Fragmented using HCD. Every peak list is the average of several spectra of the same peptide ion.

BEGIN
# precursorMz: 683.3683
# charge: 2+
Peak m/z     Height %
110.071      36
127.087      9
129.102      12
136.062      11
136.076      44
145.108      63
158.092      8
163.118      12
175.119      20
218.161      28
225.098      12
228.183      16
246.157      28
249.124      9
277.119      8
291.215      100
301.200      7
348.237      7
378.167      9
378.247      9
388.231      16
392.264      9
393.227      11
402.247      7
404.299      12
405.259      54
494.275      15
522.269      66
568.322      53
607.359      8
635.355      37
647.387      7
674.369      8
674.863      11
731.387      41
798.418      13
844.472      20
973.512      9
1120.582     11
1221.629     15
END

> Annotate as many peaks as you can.
291.22 y1+, 522.27 b3+, 145.11 cleaved tag, 405.26 y2+, 568.32 y3+, 136.08 Y immonium, 731.39 y4+, 635.36 b4+, 218.16 a1+, 246.16 b1+, 844.47 y5+, 388.23 y2-NH3+, 494.28 a3+, 798.42 b5+, 393.23 b2+, 674.86 prec-H2O++ 13C, 1120.58 y7+, 249.12 FE-CO internal, 973.51 y6+, 674.37 prec-H2O++, 607.36 a4+, 277.12 FE internal

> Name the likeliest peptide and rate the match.
[iTRAQ4plex]-TFELYYNK[iTRAQ4plex]
Confidence: high

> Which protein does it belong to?
Aspartyl aminopeptidase (M18AAP, Q8I2J3), residues 482 to 489.

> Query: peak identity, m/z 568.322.
The m/z 568.322 peak is y3+, meaning the last 3 residues (YNK), charge 1+.

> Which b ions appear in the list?
b1, b2, b3, b4 and b5.

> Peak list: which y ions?
y1, y2, y3, y4, y5, y6 and y7.